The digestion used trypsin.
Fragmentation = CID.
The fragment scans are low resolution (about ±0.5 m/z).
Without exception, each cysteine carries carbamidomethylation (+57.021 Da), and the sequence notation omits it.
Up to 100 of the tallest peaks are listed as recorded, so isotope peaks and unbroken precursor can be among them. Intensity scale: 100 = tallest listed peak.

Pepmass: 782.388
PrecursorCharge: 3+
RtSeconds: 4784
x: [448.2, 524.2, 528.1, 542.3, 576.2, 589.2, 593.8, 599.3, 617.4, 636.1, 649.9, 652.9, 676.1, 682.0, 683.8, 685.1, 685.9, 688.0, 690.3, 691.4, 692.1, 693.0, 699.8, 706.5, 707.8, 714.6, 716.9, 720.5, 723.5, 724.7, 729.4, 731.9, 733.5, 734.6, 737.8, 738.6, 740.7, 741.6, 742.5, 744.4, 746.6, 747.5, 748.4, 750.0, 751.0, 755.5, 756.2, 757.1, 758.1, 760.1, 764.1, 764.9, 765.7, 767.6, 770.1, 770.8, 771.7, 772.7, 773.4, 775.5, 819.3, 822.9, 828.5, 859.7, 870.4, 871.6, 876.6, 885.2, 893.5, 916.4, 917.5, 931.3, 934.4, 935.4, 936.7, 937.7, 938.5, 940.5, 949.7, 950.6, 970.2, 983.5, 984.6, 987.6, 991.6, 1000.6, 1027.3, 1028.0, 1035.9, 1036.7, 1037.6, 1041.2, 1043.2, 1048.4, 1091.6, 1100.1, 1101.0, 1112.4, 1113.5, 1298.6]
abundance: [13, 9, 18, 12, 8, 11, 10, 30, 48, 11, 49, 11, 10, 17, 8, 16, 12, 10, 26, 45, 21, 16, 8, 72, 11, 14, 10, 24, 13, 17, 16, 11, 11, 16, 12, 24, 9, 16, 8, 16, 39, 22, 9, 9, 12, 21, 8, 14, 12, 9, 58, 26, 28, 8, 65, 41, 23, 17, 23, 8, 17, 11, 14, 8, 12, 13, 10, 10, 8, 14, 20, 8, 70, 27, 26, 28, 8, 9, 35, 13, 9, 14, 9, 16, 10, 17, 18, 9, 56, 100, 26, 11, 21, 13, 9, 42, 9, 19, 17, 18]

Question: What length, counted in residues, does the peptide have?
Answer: Residues: 20.

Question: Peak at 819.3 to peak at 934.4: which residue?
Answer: The match is aspartate (D): gap 115.1, residue mass 115.0.

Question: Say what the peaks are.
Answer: b12(2+) or y18(3+) at 706.5, y8 at 934.4, b13(2+) at 764.1, b18(2+) at 1035.9, b11(2+) at 649.9, y10(2+) at 617.4, b19(2+) at 1100.1, b16(2+) at 949.7, y8 isotope at 935.4, y6 at 690.3, y12(2+) at 738.6, b10 at 1112.4, b11 at 1298.6, y11(2+) at 682.0, y7 at 819.3, b14(2+) at 828.5, b9 at 983.5, y4 at 448.2, b5 at 542.3, b8 at 870.4, b9 isotope at 984.6, b5-H2O or y9(2+) at 524.2, y5 at 576.2

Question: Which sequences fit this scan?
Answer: VEEALKEALEWLDENQTAEK
Estimated confidence: 0.99

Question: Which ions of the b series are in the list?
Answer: b5, b8, b9, b10, b11, b13, b14, b16, b18 and b19.